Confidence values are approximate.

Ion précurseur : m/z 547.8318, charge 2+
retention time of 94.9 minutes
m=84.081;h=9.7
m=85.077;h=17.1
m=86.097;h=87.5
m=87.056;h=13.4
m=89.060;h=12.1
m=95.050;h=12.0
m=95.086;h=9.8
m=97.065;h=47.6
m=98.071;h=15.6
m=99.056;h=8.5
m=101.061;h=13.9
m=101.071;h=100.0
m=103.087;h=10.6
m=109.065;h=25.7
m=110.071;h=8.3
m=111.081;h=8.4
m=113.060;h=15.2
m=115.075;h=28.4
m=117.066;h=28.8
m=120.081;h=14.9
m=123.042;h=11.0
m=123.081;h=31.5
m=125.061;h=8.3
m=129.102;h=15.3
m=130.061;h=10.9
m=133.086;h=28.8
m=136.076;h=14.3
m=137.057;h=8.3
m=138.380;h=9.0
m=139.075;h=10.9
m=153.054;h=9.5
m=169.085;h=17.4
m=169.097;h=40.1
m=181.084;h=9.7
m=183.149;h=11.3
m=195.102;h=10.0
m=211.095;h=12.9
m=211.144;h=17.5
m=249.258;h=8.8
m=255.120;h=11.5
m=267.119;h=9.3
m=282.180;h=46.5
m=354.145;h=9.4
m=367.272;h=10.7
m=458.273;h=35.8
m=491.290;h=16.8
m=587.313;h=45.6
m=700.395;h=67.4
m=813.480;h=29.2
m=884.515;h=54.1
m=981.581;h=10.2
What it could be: {"LPALLESPVR": "99%"}
Mods: none
Mass error: -0.5 ppm
Intensity explained: 38%
Source protein: Uncharacterized protein (CHLRE_01g028500v5, A0A2K3E6J9)
Position in protein: 492-501
Observed mass: 1093.649 Da
What each peak is: 458.27 = y4 | 587.31 = y5 +E | 700.40 = y6 +L | 813.48 = y7 +L | 884.52 = y8 +A | 981.58 = y9 +P | 491.29 = y9++ | 211.14 = b2 +LP | 282.18 = b3 +A | 183.15 = a2 | 86.10 = immonium L/I

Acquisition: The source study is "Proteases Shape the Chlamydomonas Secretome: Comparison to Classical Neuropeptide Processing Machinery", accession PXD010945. This sample is of Chlamydomonas reinhardtii origin. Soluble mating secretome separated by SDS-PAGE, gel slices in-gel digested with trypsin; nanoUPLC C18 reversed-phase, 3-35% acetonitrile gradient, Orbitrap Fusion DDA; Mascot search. Proteins were digested with trypsin. Note that the instrument was Orbitrap Fusion.